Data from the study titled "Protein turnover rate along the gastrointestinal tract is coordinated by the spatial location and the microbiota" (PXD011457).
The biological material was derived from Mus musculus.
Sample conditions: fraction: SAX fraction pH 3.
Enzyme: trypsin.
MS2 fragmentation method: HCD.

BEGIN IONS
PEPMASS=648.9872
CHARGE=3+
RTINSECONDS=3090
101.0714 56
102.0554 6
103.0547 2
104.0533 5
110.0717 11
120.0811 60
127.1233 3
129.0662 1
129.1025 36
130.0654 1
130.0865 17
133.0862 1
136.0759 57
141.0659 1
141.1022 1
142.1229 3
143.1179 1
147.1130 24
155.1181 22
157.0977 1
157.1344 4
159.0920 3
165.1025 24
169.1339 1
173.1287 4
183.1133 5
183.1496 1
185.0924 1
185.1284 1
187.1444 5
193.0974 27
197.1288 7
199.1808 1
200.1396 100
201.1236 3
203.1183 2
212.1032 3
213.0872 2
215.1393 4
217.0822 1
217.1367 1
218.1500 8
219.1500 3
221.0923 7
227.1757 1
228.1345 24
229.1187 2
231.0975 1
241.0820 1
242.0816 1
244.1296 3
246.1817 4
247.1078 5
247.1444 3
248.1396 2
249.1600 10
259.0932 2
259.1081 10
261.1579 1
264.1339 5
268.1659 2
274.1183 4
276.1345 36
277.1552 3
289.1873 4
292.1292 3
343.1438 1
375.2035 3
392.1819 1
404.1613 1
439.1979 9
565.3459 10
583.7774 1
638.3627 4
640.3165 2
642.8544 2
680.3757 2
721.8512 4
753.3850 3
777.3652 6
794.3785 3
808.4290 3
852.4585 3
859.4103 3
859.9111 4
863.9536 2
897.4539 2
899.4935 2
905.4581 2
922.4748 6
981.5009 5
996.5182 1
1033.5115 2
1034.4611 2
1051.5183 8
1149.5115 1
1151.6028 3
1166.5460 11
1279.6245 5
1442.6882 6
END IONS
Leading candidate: [Carbamidomethyl]-AVFQYIDENQDRYVK 85%
Formula: C87H129N23O28
Calculated mass: 1943.9377 Da
Bond coverage: 13 of 14
From protein: Cytosolic non-specific dipeptidase (Cndp2, Q9D1A2)
Protein's organism: Mus musculus
Annotation:
y1	147.1130
y2	246.1817
y4	565.3459
y5	680.3757
y6	808.4290
y7	922.4748
y8	1051.5183
y9	1166.5460
y9++	583.7774
y10	1279.6245
y10++	640.3165
y11	1442.6882
y11++	721.8512
y13++	859.4103
b1	129.0662
b2	228.1345
b3	375.2035
y1-H2O	129.1025
y1-NH3	130.0865
y8-H2O	1033.5115
y9-NH3	1149.5115
y12-NH3++	777.3652
a1	101.0714
a2	200.1396
int(ID-CO)	201.1236
int(VF-CO)	219.1500
int(ID)	229.1187
int(VF)	247.1444
int(FQ-CO)	248.1396
int(YI-CO)	249.1600
int(QY-CO)	264.1339
int(FQ)	276.1345
int(YI)	277.1552
int(QY)	292.1292
int(YID)	392.1819
int(FQY)	439.1979
imm(E)	102.0554
imm(F)	120.0811
imm(Y)	136.0759
y13++ iso1	859.9111